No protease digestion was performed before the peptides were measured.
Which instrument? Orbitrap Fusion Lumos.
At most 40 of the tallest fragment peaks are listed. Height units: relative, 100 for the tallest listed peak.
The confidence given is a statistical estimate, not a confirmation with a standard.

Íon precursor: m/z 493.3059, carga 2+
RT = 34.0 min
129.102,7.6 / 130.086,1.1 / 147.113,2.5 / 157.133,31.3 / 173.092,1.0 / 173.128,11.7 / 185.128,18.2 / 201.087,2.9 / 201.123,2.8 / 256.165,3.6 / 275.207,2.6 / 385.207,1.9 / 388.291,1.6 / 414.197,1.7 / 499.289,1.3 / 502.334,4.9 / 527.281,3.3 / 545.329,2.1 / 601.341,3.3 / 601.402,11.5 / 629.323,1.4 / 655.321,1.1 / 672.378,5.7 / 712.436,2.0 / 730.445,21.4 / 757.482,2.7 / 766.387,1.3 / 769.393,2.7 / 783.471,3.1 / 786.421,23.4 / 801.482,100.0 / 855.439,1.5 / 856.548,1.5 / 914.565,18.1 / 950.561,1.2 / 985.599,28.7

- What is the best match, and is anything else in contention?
  ALAEVNLKK
Match confidence: 0.99

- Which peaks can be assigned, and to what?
  y1-H2O at 129.102, y1-NH3 at 130.086, y1 at 147.113, a2 at 157.133, int(AE-CO) at 173.092, b2 at 185.128, int(AE) at 201.087, b3 at 256.165, y2 at 275.207, b4 at 385.207, y3 at 388.291, int(AEVN) at 414.197, y4 at 502.334, y5 at 601.402, y6-H2O at 712.436, y6 at 730.445, y7-H2O at 783.471, y7 at 801.482, y8 at 914.565, parent at 985.599
Likely co-fragmented peptide: SINAQRNAL/2 at m/z 493.77, with b2 at 201.123, y5 at 601.341, y6 at 672.378, y7 at 786.421, b8 at 855.439